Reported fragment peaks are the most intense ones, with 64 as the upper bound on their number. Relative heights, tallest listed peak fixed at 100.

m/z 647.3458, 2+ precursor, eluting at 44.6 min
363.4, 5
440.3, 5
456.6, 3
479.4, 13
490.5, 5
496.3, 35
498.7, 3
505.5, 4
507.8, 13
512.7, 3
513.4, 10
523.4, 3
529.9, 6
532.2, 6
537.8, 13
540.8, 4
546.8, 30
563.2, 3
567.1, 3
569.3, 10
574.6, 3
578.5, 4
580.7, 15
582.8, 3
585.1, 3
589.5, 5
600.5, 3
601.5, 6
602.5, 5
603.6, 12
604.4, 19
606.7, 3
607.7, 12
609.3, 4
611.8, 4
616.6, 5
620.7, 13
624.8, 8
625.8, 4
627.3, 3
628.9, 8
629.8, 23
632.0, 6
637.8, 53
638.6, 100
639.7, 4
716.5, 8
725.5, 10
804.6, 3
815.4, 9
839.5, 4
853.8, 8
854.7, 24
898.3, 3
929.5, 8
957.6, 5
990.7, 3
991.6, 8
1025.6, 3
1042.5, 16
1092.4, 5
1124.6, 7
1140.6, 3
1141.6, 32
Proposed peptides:
  SNTHEFVNLVK(+6) (99%)
Mods: a heavy SILAC label on K11
Chemical formula: C51[13C]6H90N16O18
Precursor error: -3.8 ppm
Intensity explained: 49%
Bond coverage: 9 of 10
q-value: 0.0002
Source protein: Vacuolar protein sorting-associated protein 26A (Vps26a, P40336)
Species: Mus musculus
Observed mass: 1292.677 Da
Order not shown by the fragments: S1-N2
Peak identities:
- y_6^2, 363.4
- b_4, 440.3
- y_4, 479.4
- y_8^2, 496.3
- y_9^2, 546.8
- b_5, 569.3
- y_5, 578.5
- precursor-18^2, 638.6
- b_6, 716.5
- y_6, 725.5
- b_7, 815.4
- y_7, 854.7
- b_8, 929.5
- y_8, 991.6
- b_9-17, 1025.6
- b_9, 1042.5
- b_10-17, 1124.6
- b_10, 1141.6

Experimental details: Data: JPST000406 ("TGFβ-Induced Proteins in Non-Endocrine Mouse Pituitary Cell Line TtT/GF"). The sample comes from Mus musculus. Conditions of this sample: strain: TtT/GF; material: cultured cells; silac mix: vehicle (light) and TGFβ (heavy); fraction: fraction 14. Digestion was done with trypsin. Analysis was carried out on LTQ Orbitrap. Fragment tolerance: 0.5 m/z.